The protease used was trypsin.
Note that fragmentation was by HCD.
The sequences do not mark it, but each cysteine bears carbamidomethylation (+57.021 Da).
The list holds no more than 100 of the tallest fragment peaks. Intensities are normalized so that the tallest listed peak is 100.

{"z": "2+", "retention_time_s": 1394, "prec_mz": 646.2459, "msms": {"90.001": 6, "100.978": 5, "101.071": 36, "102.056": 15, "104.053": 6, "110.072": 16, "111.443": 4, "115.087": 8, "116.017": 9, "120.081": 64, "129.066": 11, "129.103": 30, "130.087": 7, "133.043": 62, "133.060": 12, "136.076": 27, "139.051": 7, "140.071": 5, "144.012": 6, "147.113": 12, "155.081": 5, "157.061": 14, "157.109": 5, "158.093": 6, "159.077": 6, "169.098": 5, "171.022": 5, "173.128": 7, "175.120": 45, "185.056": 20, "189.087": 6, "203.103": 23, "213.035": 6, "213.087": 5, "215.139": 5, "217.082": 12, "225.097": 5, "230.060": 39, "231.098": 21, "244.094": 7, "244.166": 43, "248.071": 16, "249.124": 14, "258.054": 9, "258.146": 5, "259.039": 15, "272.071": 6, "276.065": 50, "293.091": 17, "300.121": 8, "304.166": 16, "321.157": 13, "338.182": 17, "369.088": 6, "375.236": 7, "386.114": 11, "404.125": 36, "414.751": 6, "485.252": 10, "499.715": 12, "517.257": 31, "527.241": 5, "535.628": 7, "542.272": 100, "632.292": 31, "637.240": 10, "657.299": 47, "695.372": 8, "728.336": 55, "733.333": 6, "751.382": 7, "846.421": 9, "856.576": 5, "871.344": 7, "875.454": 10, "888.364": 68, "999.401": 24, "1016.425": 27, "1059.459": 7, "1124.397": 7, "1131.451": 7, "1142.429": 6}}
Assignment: CDQCADGFYR (0.99)
Formula: C52H74N16O19S2
Calculated monoisotopic mass: 1290.4758 Da
Precursor error: +1.2 ppm
Intensity explained: 55%
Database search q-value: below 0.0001
Observed mass: 1290.477 Da
Explained peaks: 175.120 is y(1), 338.182 is y(2), 485.252 is y(3), 542.272 is y(4), 657.299 is y(5), 728.336 is y(6), 888.364 is y(7), 1016.425 is y(8), 1131.451 is y(9), 276.065 is b(2), 404.125 is b(3), 157.109 is y(1)-H2O, 158.093 is y(1)-NH3, 321.157 is y(2)-NH3, 871.344 is y(7)-NH3, 999.401 is y(8)-NH3, 499.715 is y(8)-H2O++, 258.054 is b(2)-H2O, 386.114 is b(3)-H2O, 133.043 is a(1), 248.071 is a(2), 637.240 is prec-H2O++, 244.094 is DQ internal, 101.071 is imm. Q, 120.081 is imm. F, 136.076 is imm. Y